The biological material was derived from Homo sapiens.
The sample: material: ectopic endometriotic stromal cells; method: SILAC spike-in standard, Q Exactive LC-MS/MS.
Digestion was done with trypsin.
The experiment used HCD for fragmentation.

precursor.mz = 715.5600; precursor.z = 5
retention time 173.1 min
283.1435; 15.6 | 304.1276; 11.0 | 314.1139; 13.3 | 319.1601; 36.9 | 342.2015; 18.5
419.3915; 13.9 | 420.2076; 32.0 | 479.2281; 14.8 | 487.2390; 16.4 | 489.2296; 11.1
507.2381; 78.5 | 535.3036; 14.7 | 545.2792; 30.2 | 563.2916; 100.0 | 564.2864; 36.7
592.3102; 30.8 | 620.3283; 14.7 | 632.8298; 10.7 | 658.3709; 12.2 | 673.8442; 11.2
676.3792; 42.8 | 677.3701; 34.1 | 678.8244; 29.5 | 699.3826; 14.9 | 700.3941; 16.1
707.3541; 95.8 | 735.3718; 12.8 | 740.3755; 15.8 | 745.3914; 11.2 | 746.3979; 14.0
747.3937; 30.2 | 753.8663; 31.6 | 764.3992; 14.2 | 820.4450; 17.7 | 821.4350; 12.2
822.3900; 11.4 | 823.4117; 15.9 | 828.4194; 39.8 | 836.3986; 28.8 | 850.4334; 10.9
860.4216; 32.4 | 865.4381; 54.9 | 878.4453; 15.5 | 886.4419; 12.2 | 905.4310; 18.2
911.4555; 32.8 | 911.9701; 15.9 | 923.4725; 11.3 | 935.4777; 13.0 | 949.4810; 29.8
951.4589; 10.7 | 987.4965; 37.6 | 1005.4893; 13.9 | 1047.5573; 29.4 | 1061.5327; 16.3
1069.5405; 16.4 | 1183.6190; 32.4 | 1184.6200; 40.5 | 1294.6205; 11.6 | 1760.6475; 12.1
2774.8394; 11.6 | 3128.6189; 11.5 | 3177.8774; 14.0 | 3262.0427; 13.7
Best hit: TPLSAAAHTHPVYC(+57.02)VNVVGTQ(+0.98)NAHNLISISTDGK
Confidence: speculative, 35%
Alternative assignments: TPLSAAAHTHPVYC(+57.02)VNVVGTQN(+0.98)AHNLISISTDGK, speculative, 30%; TPLSAAAHTHPVYC(+57.02)VN(+0.98)VVGTQNAHNLISISTDGK, speculative, 20%; TPLSAAAHTHPVYC(+57.02)VNVVGTQNAHNLISISTDGK with an M+1 precursor, speculative, 5%
Protein match: Cytoplasmic dynein 1 intermediate chain 2 (DYNC1I2, Q13409) | Position in protein: 373-406 | Protein's organism: Homo sapiens
Matched peaks for the first candidate: 319.1601 is y3; 420.2076 is y4; 507.2381 is y5; 620.3283 is y6; 707.3541 is y7; 820.4450 is y8; 1047.5573 is y10; 1184.6200 is y11; 878.4453 is y17^2; 850.4334 is b9; 987.4965 is b10; 1183.6190 is b12; 592.3102 is b12^2; 673.8442 is b13^2; 753.8663 is b14^2; 860.4216 is b16^2; 489.2296 is y5-H2O